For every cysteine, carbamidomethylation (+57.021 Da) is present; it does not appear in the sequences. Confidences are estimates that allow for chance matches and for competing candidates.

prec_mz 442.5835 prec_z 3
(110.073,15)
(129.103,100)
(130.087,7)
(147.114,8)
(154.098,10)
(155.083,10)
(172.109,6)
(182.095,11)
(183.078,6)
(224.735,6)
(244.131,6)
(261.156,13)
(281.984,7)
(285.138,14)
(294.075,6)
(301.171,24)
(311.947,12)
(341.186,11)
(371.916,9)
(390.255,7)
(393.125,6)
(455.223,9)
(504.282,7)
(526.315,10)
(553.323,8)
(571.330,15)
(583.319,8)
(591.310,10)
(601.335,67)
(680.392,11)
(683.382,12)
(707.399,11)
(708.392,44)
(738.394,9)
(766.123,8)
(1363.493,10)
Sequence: QALKFHPDKNK (confidence 99%)
Mods: none
Chemical formula: C60H96N18O16
Monoisotopic mass: 1324.7252 Da
Explained intensity: 74%
Bond coverage: 5 of 10
Protein: DnaJ homolog subfamily B member 4 (DNAJB4, Q9UDY4)
Order not shown by the fragments: Q1-F5, D8-K9
Assigned peaks: [(147.11, "y1"), (261.16, "y2"), (504.28, "y4"), (601.34, "y5"), (301.17, "y5(2+)"), (738.39, "y6"), (129.10, "y1-18"), (130.09, "y1-17"), (244.13, "y2-17"), (583.32, "y5-18"), (182.10, "b2-18"), (183.08, "b2-17"), (571.33, "b5-17"), (707.40, "b6-18"), (708.39, "b6-17"), (172.11, "a2"), (285.14, "int(FH)"), (341.19, "int(PDK)"), (526.32, "int(LKFH)"), (110.07, "immonium H")]

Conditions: The sample originates from Homo sapiens. Digestion was done with trypsin. Peptides were fragmented with HCD.